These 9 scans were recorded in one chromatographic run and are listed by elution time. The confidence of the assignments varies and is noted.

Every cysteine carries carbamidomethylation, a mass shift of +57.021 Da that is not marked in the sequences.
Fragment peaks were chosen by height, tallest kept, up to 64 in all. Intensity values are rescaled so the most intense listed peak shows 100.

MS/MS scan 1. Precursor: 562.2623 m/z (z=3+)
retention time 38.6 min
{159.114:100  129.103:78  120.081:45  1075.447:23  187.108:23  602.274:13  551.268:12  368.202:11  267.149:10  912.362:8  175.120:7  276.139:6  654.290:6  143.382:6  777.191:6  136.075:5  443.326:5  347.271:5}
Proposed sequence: SVFFKYEEDSYNR selected as M+1 [99%]
Fragment ions:
159.114 → a2
120.081 → imm(F)
1075.447 → y8
187.108 → b2
602.274 → y9^2
912.362 → y7
175.120 → y1
654.290 → y5
136.075 → imm(Y)

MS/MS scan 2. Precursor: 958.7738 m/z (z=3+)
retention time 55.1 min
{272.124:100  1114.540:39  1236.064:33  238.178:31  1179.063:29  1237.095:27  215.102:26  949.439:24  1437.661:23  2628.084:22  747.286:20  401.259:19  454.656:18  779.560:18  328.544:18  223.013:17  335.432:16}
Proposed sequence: DVGMDESEIVFVDWTKDKCSEQQK selected as M+1 [60%] or none of these [40%]
Fragment ions:
272.124 → b3
1236.064 → b21^2
215.102 → b2
1437.661 → y11

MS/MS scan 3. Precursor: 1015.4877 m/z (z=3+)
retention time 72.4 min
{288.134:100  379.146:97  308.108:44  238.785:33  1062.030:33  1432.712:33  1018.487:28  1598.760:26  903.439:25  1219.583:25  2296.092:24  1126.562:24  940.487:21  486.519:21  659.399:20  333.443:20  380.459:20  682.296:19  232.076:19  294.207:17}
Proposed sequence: FCALNWEDQ[Deamidated]SVFILAMVDEDKKNNR selected as M+1 [65%] or FCALNWEDQSVFILAMVDEDKKNNR selected as M+2 [15%] or FCALNWEDQSVFILAMVDEDKKNN[Deamidated]R selected as M+1 [5%] or FCALNWEDQSVFILAMVDEDKKN[Deamidated]NR selected as M+1 [5%]
The 1 Da shift has two readings: isotope or deamidation.
Protein's organism: Rattus norvegicus
Fragment ions under the best match:
379.146 → b3
308.108 → b2
1062.030 → y18^2
1432.712 → y12
1018.487 → y8
1219.583 → y20^2
1126.562 → y19^2
659.399 → y5
232.076 → int. CA

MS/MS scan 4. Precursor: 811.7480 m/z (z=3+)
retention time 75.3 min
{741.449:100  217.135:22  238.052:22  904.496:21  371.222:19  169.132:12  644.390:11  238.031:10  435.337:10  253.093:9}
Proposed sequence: LMQIFWHDGAESLYPAVWLR selected as M+1 [60%] or none of these [40%]
Fragment ions:
741.449 → y6
217.135 → a2
904.496 → y7
371.222 → y6^2
644.390 → y5
253.093 → int. HD

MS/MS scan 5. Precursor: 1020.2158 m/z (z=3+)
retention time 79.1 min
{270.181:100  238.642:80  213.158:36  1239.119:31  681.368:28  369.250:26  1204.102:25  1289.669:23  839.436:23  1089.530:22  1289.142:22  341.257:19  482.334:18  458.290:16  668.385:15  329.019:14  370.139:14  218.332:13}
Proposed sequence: VIGVLVADLSLTDMHVVDVELTGPPGPTGR selected as M+1 [90%]
Fragment ions:
270.181 → b3
213.158 → b2
1239.119 → y24^2
681.368 → y7
369.250 → b4
839.436 → y9
341.257 → a4
482.334 → b5

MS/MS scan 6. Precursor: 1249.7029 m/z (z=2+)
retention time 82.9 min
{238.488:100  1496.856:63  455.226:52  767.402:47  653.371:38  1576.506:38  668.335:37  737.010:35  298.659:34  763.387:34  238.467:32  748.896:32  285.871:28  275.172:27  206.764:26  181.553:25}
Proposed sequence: NPDKNVVFSPLSISAALAVVSLGAK selected as M+1 [60%] or none of these [40%]
Fragment ions:
455.226 → b4
767.402 → b7
668.335 → b6
275.172 → y3

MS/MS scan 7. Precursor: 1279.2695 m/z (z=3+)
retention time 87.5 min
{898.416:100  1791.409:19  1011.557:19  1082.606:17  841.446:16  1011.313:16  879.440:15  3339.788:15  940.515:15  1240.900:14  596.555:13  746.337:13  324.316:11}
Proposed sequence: RIEEIAEVAAMCGVNIICFQEAWNMPFAFCTR selected as M+2 [55%] or none of these [45%]
Fragment ions:
898.416 → y7
1011.557 → b9
841.446 → b7
940.515 → b8

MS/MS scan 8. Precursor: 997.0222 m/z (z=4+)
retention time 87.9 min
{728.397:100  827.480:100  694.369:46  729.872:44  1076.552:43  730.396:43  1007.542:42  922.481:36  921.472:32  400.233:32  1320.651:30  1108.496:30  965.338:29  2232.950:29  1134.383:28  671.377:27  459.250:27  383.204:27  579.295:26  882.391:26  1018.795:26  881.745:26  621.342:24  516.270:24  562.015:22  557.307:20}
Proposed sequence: RHDGLPGLAVQWGAIGDVGIILEAMGTN[Deamidated]DTVVGGTLPQR [30%] or RHDGLPGLAVQWGAIGDVGIILEAMGTNDTVVGGTLPQR selected as M+1 [30%] or none of these [40%]
The 1 Da shift has two readings: isotope or deamidation.
Fragment ions under the best match:
728.397 → y7
827.480 → y8
694.369 → b13^2
729.872 → b14^2
921.472 → y18-18^2
400.233 → y3
671.377 → y6
459.250 → b9^2
383.204 → y3-17
579.295 → b5

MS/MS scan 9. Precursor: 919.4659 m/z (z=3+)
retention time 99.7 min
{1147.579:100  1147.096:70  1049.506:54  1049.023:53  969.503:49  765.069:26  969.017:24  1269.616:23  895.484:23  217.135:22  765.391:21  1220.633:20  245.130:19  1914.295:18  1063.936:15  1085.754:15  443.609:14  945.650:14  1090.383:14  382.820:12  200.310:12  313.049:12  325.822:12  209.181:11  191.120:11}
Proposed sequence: AFPFPVCFGQDVDAAFGAALVMLRR selected as M+1 [60%] or none of these [40%]
Fragment ions:
1147.096 → y21^2
969.017 → y18^2
895.484 → y17^2
1220.633 → y22^2
191.120 → a2

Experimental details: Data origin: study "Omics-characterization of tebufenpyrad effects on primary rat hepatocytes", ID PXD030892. The biological source of the sample is Rattus norvegicus. The study examines how the pesticide and mitochondrial complex I inhibitor tebufenpyrad affects liver cells using proteomics. Primary rat hepatocytes were exposed for 24 hours to tebufenpyrad or a DMSO solvent control in triplicate, and both cell lysates and culture media (secretome) were analysed. Sample details: treatment: vehicle (DMSO); dose: 0 µM (1% DMSO); time: 24 h. Protein digestion was performed with trypsin. The instrument used was Q Exactive.